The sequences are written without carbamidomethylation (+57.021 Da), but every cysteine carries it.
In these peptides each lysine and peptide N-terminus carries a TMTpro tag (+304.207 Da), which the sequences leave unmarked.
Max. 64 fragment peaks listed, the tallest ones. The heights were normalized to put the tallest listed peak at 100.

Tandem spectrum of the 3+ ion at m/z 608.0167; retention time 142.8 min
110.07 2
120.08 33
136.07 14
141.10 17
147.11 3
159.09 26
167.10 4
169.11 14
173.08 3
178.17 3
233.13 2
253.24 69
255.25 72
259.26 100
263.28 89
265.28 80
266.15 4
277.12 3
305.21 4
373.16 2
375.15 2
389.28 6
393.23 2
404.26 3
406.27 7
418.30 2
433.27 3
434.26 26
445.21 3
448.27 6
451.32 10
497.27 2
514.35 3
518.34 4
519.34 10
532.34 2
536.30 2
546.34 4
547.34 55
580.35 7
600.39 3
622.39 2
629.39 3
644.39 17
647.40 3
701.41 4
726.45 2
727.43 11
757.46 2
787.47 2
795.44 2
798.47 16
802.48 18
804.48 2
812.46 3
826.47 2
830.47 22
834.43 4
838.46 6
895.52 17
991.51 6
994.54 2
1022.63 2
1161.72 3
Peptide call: ELPWPPAFEK (prob. 99%)
Theoretical neutral mass: 1821.0322 Da
Precursor error: -2.2 ppm
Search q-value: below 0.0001
Neutral mass: 1821.028 Da
What each peak is:
110.07 2 ?
120.08 33 imm(F)
136.07 14 ?
141.10 17 ?
147.11 3 ?
159.09 26 imm(W)
167.10 4 ?
169.11 14 ?
173.08 3 ?
178.17 3 ?
233.13 2 ?
253.24 69 ?
255.25 72 ?
259.26 100 ?
263.28 89 ?
265.28 80 ?
266.15 4 int PPA
277.12 3 ?
305.21 4 tag ion
373.16 2 ?
375.15 2 ?
389.28 6 ?
393.23 2 ?
404.26 3 ?
406.27 7 a1
418.30 2 ?
433.27 3 ?
434.26 26 b1
445.21 3 int PAFE
448.27 6 y5++
451.32 10 y1
497.27 2 ?
514.35 3 ?
518.34 4 ?
519.34 10 a2
532.34 2 ?
536.30 2 ?
546.34 4 ?
547.34 55 b2
580.35 7 y2
600.39 3 ?
622.39 2 ?
629.39 3 ?
644.39 17 b3
647.40 3 ?
701.41 4 ?
726.45 2 ?
727.43 11 y3
757.46 2 ?
787.47 2 ?
795.44 2 ?
798.47 16 y4
802.48 18 a4
804.48 2 ?
812.46 3 b4-H2O
826.47 2 ?
830.47 22 b4
834.43 4 ?
838.46 6 ?
895.52 17 y5
991.51 6 ?
994.54 2 ?
1022.63 2 ?
1161.72 3 ?

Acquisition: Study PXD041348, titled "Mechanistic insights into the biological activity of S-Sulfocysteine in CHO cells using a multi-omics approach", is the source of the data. This one is from Cricetulus griseus. Sample details: run type: fraction series; strain: CHO-K1 GS; material: cells; extract: tryptic peptides, high pH reversed-phase fraction; fraction: fraction 3. The peptides come from proteins digested with trypsin. The instrument used was timsTOF Pro.